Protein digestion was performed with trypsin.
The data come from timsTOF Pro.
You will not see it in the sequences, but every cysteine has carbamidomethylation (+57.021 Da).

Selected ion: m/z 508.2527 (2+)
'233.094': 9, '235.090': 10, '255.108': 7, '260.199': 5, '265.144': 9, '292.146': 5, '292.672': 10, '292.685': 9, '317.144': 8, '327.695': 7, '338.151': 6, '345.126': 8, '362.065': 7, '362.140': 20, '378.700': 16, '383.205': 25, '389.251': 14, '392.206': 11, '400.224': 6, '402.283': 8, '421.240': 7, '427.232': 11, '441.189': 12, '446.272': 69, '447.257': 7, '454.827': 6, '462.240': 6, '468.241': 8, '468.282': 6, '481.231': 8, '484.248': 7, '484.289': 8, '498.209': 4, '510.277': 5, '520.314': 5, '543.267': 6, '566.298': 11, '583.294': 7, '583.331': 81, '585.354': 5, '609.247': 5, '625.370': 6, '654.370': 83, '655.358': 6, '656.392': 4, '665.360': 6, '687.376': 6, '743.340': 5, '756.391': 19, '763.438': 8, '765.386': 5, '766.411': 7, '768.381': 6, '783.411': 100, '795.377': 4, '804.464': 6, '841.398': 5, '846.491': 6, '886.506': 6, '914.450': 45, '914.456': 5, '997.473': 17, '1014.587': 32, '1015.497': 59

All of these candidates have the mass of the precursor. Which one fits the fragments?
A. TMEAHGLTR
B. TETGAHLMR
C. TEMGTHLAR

The peptide is TMEAHGLTR (A).

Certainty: 99%
Peak annotations: y7 783.41 | y6 654.37 | y5 583.33 | y4 446.27 | precursor 1015.50 | y8 914.45 | y7-H2O^2 383.21 | b3 362.14 | y3 389.25 | y5-NH3 566.30 | y7^2 392.21 | b2 233.09 | b6-H2O 609.25